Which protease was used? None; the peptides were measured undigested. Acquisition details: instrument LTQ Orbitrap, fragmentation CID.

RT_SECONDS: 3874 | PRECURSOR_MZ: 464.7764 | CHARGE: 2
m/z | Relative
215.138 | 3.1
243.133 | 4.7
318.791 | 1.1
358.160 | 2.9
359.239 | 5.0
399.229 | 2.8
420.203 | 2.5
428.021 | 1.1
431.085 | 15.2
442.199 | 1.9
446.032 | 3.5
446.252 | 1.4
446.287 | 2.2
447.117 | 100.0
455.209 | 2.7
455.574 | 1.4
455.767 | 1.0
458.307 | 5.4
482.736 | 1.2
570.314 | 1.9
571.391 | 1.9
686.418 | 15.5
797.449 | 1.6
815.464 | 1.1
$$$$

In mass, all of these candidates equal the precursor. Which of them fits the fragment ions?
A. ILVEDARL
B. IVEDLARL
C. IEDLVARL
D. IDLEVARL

Option C: IEDLVARL. Matched ions (b and y): 5 for A, 5 for B, 10 for C and 6 for D.

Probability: 0.99
Fragment assignments:
* 215.138 = a2
* 243.133 = b2
* 358.160 = b3
* 359.239 = y3
* 399.229 = b7++
* 455.767 = precursor-H2O++
* 458.307 = y4
* 570.314 = b5
* 571.391 = y5
* 686.418 = y6
* 797.449 = b7
* 815.464 = y7